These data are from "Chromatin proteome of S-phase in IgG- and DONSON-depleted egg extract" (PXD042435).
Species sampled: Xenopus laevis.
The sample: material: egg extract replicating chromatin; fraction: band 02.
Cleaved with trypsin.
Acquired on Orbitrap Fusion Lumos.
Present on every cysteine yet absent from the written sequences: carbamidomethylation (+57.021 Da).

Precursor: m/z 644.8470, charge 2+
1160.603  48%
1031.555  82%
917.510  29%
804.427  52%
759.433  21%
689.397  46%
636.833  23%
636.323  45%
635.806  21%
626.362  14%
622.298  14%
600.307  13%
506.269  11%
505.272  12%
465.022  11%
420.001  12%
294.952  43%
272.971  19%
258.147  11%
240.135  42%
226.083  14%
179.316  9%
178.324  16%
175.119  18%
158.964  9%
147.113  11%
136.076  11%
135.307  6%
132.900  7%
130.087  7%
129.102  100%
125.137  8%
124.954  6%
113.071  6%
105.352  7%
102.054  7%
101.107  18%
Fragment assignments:
y1+ +R: 175.12
y4+ +QTT: 505.27
y6+ +AI: 689.40
y7+ +D: 804.43
y8+ +L: 917.51
y9+ +N: 1031.56
y10+ +E: 1160.60
b2+ +KE: 258.15
b5+ +NLD: 600.31
b2-H2O+: 240.14
a1+: 101.11
immonium E: 102.05
Best hit: KENLDAIQTTR
Estimated probability: 99%
Mods: none; Elemental formula: C53H93N17O20; Theoretical neutral mass: 1287.6783 Da; Mass error: +0.9 ppm; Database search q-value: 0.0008